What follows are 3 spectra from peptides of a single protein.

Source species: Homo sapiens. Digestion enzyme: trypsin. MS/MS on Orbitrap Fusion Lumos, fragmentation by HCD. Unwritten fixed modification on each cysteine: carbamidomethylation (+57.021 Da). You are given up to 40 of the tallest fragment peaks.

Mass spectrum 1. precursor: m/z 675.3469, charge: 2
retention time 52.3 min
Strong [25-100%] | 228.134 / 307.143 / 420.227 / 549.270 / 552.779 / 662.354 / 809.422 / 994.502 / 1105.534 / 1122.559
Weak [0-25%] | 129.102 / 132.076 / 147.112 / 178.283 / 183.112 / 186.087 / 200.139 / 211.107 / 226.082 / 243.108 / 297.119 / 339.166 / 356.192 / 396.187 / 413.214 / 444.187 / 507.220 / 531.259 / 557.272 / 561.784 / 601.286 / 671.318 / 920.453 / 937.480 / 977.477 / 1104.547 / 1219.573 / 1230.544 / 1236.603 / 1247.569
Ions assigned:
y1: 147.112
y2: 307.143
y3: 420.227
y4: 549.270
y5: 662.354
y6: 809.422
y7: 937.480
y8: 994.502
y9: 1122.559
y9^2: 561.784
y10: 1236.603
b2: 228.134
b3: 356.192
b4: 413.214
y1-18: 129.102
y4-18: 531.259
y7-17: 920.453
y8-17: 977.477
y9-18: 1104.547
y9-17: 1105.534
y9-18^2: 552.779
y10-17: 1219.573
b2-17: 211.107
b3-17: 339.166
b4-17: 396.187
b6-17: 671.318
a2: 200.139
internal-QG: 186.087
internal-NQ: 243.108
Candidate: LNQGQFIELCK
Estimated probability: 99%

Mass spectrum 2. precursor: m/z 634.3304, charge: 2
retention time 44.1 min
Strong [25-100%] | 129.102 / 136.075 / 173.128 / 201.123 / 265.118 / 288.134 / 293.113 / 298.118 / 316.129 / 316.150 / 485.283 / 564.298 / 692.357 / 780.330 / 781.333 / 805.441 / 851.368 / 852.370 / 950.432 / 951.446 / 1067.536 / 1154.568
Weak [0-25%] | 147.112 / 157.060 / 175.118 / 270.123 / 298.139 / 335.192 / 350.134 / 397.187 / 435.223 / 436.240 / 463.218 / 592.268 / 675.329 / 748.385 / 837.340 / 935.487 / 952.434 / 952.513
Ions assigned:
y1: 147.112
y3: 335.192
y4: 436.240
y5: 564.298
y6: 692.357
y7: 805.441
y8: 952.513
y9: 1067.536
y10: 1154.568
b2: 201.123
b3: 316.150
b4: 463.218
y1-18: 129.102
y6-17: 675.329
y8-17: 935.487
b3-18: 298.139
a2: 173.128
a4: 435.223
internal-SDF: 350.134
Candidate: ISDFLQQTTSK
Estimated probability: 99%

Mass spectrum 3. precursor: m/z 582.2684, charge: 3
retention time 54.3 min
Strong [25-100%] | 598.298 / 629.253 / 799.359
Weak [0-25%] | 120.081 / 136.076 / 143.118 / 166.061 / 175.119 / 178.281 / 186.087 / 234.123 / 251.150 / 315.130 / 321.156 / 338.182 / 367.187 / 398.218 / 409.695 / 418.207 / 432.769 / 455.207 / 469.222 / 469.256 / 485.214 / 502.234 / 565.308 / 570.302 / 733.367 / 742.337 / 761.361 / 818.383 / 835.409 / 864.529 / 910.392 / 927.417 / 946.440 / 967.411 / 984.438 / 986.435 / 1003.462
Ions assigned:
y1: 175.119
y2: 338.182
y3: 469.222
y4: 629.253
y4^2: 315.130
y5: 742.337
y6: 799.359
y7: 927.417
y8: 984.438
b2: 251.150
b3: 398.218
b4: 469.256
b5: 598.298
b6: 761.361
b7: 818.383
b7^2: 409.695
b8: 946.440
b9: 1003.462
b9^2: 502.234
y2-17: 321.156
y7-17: 910.392
y8-17: 967.411
b9-17: 986.435
a5: 570.302
a6: 733.367
internal-GQ: 186.087
internal-HFAE: 485.214
imm. F: 120.081
imm. Y: 136.076
Candidate: IHFAEYGQGICMYR
Estimated probability: 99%

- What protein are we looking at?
  TBC1 domain family member 9 (TBC1D9, Q6ZT07).

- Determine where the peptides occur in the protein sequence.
  ISDFLQQTTSK (395-405), IHFAEYGQGICMYR (491-504), LNQGQFIELCK (1024-1034).

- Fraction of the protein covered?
  36 of 1266 residues (3%).